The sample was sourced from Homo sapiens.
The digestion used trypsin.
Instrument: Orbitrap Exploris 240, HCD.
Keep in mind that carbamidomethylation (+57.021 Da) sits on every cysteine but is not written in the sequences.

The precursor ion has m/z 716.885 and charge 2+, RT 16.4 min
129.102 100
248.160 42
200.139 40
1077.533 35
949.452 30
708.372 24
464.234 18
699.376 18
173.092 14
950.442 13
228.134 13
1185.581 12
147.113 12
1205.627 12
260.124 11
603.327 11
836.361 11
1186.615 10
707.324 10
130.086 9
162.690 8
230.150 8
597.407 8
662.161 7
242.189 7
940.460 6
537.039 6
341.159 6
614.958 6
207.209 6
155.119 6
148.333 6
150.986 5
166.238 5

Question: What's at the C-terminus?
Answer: Lysine, K.

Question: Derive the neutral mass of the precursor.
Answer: Take the m/z, subtract 1.00728, multiply what remains by 2, and you get 1431.755 Da.

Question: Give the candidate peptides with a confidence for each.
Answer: NLKKIEQDTDTK 99%

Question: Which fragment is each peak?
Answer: 129.102: y(1)-H2O+; 130.086: y(1)-NH3+; 147.113: y(1)+; 200.139: a(2)+; 228.134: b(2)+; 230.150: y(2)-H2O+; 248.160: y(2)+; 464.234: y(4)+; 597.407: b(5)+; 603.327: y(10)++; 707.324: y(6)+; 708.372: precursor-NH3++; 836.361: y(7)+; 949.452: y(8)+; 1077.533: y(9)+; 1205.627: y(10)+

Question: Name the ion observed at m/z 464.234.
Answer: The m/z 464.234 peak is y(4)+, meaning the last 4 residues (TDTK), charge 1+.

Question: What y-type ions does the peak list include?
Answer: y1, y2, y4, y6, y7, y8, y9 and y10.

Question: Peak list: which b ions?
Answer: b2 and b5.

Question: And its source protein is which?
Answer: Insulin-like growth factor 2 mRNA-binding protein 3 (IGF2BP3, O00425), residues 298 to 309.